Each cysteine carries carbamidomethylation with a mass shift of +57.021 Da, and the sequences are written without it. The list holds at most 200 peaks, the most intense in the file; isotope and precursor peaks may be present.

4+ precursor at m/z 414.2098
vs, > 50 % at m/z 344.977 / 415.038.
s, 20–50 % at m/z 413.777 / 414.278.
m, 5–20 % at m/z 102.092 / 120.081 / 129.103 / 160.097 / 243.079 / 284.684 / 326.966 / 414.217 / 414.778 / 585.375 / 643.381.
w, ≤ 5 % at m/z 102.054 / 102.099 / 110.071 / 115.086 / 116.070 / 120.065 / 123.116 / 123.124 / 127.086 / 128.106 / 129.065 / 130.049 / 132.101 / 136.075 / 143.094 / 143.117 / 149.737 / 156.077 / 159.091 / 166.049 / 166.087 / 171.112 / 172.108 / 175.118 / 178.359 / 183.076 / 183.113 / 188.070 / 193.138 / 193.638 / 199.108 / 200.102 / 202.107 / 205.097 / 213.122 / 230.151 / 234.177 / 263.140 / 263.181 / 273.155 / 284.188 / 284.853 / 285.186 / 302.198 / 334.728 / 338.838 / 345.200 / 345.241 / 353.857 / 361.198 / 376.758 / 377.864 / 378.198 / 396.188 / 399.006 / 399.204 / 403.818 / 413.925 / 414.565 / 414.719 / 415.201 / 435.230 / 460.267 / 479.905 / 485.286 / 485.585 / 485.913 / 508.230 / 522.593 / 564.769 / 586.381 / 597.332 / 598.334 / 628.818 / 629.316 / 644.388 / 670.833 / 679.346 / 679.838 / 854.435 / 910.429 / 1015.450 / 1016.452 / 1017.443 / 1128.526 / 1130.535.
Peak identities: 205.097: y1 +W | 361.198: y2 +R | 460.267: y3 +V | 597.332: y4 +H | 1015.450: y7 +CEQ(+0.98) | 508.230: y7^2 | 1128.526: y8 +I | 564.769: y8^2 | 628.818: y9^2 +K | 679.346: y10^2 +T | 485.585: y11^3 +P | 200.102: b2 +AQ | 670.833: y10-NH3^2 | 183.076: b2-NH3 | 910.429: b8-H2O | 172.108: a2 | 102.054: imm(E) | 110.071: imm(H) | 159.091: imm(W) | 598.334: y4 iso1 | 629.316: y9^2 iso1 | 1016.452: y7 iso1
Sequence: AQPTKICEQ(+0.98)HVRW (95%)
Elemental formula: C72H112N22O21S | Explained intensity: 10% | Protein match: Golgi-associated RAB2 interactor protein 3 (GARIN3, Q8TC56) | Position in protein: 90-102

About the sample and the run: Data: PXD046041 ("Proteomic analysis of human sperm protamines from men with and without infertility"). Sample origin: Homo sapiens. Recorded for this sample: material: sperm; extract: acid-extracted protamines, gel bands of protamine 1 and 2. Protease used: chymotrypsin. Which instrument? Orbitrap Fusion Lumos.